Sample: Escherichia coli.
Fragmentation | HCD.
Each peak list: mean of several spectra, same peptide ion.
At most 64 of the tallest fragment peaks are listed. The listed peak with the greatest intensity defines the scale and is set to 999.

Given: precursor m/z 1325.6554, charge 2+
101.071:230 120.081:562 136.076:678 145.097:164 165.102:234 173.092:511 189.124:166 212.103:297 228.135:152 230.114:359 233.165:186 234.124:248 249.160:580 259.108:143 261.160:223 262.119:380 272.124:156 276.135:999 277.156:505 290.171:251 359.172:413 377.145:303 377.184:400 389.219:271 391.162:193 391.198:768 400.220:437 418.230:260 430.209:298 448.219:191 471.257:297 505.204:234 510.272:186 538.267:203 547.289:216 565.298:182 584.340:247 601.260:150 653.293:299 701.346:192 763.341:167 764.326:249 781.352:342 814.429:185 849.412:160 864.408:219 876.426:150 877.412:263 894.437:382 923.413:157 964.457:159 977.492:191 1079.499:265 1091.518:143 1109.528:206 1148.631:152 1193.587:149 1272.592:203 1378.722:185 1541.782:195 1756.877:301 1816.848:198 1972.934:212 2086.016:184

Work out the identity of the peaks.
y2 +AV (189.124) | y3 +T (290.171) | y4 +Q (418.230) | y5 +F (565.298) | y11 (1148.631) | y13 +TE (1378.722) | y14 +Y (1541.782) | y16 +SQ (1756.877) | b2 +YL (277.156) | b3 +N (391.198) | b4 +F (538.267) | b5 +D (653.293) | b6 +Q (781.352) | b7 +L (894.437) | b9 +SQ (1109.528) | b10 +Y (1272.592) | b15 (1816.848) | b17 +GV (1972.934) | b18 +I (2086.016) | y4-H2O (400.220) | y5-H2O (547.289) | b6-H2O (763.341) | b6-NH3 (764.326) | b7-H2O (876.426) | b7-NH3 (877.412) | b9-H2O (1091.518) | a2 (249.160) | a4 (510.272) | int. TA-CO (145.097) | int. TA (173.092) | int. QT-H2O (212.103) | int. LN (228.135) | int. QT (230.114) | int. IF-CO (233.165) | int. NF-CO (234.124) | int. IF (261.160) | int. NF (262.119) | int. DGV (272.124) | int. FQ (276.135) | int. FQT-H2O (359.172) | int. NFD (377.145) | int. FQT (377.184) | int. IFQ (389.219) | int. FDQ (391.162) | int. FQTA (448.219) | int. NFDQ (505.204) | immonium Q (101.071) | immonium F (120.081) | immonium Y (136.076)

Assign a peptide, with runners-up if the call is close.
YLNFDQLSQYTEKADGVIFQTAV
Confidence in the match: 0.99
Close rivals: none in contention

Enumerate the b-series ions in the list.
b2, b3, b4, b5, b6, b7, b9, b10, b15, b17 and b18.

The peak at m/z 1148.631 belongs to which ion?
The m/z 1148.631 peak is y11, meaning the last 11 residues (KADGVIFQTAV), charge 1+.

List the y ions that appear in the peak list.
y2, y3, y4, y5, y11, y13, y14 and y16.